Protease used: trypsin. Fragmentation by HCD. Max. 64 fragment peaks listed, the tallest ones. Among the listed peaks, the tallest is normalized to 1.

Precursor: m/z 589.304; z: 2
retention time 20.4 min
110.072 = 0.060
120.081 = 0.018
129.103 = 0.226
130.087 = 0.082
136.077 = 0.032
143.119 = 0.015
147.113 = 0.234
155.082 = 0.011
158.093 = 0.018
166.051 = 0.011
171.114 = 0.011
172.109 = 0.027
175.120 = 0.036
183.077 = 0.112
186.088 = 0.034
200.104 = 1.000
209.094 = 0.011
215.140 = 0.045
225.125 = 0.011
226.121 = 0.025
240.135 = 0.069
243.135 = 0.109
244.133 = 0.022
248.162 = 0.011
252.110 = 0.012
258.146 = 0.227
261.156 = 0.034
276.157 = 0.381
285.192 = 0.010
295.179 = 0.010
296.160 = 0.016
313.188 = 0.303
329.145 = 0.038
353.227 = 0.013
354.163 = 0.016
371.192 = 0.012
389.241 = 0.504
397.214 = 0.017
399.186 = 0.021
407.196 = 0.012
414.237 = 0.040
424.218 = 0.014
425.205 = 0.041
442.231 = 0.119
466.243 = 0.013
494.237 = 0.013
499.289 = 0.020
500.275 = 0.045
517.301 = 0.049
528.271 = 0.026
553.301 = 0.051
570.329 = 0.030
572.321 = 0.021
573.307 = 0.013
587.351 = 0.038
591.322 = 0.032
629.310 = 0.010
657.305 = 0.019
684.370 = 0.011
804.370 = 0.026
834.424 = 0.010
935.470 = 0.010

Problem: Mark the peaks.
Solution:
147.113 y1
261.156 y2
684.370 y5
935.470 y7
243.135 b2
494.237 b4
657.305 b5
804.370 b6
129.103 y1-H2O
130.087 y1-NH3
244.133 y2-NH3
225.125 b2-H2O
215.140 a2
466.243 a4
629.310 a5
110.072 H immonium
120.081 F immonium
136.077 Y immonium

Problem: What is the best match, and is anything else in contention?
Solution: IENHYFINK
Probability: 0.99

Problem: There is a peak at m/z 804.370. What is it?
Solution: The peak at m/z 804.370 is b6: the first 6 residues (IENHYF), charge 1+.

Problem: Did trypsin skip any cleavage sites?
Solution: No site was missed.